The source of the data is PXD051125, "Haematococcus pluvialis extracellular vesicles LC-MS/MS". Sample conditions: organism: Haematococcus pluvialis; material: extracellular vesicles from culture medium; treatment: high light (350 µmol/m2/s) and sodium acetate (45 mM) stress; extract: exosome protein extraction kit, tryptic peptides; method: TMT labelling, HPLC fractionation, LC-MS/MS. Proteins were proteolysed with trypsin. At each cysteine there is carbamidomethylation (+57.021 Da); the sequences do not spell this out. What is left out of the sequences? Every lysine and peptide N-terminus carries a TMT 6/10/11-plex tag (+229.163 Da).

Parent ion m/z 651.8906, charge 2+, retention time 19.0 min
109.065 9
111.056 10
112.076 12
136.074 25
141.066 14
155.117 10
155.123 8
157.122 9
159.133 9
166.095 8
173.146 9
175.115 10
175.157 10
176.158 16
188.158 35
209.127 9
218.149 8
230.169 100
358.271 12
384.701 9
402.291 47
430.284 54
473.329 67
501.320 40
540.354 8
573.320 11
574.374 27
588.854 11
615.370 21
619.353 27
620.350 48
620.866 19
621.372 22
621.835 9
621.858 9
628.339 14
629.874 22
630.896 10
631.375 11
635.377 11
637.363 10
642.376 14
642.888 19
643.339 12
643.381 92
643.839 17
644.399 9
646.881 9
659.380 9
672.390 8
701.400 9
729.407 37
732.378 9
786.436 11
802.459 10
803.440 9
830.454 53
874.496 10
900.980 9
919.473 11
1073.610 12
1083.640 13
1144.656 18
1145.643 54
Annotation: 473.329 is y2 | 574.374 is y3 | 802.459 is y5 | 430.284 is b2 | 501.320 is b3 | 615.370 is b4 | 729.407 is b5 | 830.454 is b6 | 402.291 is a2 | 642.888 is precursor-H2O^2 | 643.381 is precursor-NH3^2 | 230.169 is cleaved tag
Assignment: SIANNTPK
Chance of being right: 95%
PTMs: only the fixed ones; Molecular formula: C51[13C]8H101N13[15N]2O17; Error: -3.3 ppm; Share of listed intensity explained: 44%; Cleavages seen: 5 of 7; Measured neutral mass: 1301.767 Da